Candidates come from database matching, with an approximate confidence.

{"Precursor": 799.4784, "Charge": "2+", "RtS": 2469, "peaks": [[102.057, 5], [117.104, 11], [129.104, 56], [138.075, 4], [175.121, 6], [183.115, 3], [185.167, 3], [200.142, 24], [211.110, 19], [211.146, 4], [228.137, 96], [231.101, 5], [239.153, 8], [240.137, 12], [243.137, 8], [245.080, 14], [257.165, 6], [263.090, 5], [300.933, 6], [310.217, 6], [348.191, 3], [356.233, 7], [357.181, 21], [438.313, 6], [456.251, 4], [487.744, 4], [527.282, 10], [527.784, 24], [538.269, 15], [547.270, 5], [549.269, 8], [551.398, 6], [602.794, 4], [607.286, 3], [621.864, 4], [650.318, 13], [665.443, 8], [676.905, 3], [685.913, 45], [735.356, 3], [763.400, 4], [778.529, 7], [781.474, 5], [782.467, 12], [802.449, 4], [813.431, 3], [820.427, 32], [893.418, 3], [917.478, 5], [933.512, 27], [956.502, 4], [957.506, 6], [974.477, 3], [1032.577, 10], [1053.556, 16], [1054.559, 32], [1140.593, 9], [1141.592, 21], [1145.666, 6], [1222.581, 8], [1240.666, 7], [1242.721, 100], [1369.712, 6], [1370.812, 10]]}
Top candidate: VQKPLVIGITGGSGSGK
Confidence: 99%
Calculated mass: 1596.9199 Da
Precursor error: +14.0 ppm
Share of listed intensity explained: 60%
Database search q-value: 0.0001
Order taken from the database: V1-Q2, G11-S13, G14-K17
Explained peaks: y1-H2O = 129.104; a2 = 200.142; b2-NH3 = 211.110; internal-PL = 211.146; b2 = 228.137; internal-QK = 257.165; internal-PLV = 310.217; y4 = 348.191; b3 = 356.233; internal-KPLV = 438.313; y7 = 549.269; y14++ = 621.864; y8 = 650.318; b6 = 665.443; y15-H2O++ = 676.905; y15++ = 685.913; y9 = 763.400; b7 = 778.529; y10 = 820.427; y11 = 933.512; y12 = 1032.577; y13 = 1145.666; y14 = 1242.721; y15 = 1370.812
Likely co-fragmented peptide: NIEVSPPNINQSQR [z=2] - y1 = 175.121; b3 = 357.181; b4 = 456.251; y8 = 956.502; y9 = 1053.556; y10 = 1140.593

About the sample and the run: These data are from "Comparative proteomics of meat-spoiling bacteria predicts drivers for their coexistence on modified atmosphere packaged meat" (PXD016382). The sample: material: bacterial cells; medium: meat simulation medium; time: exponential growth phase. Protease used: trypsin. Run on Q Exactive HF-X, fragmented with HCD.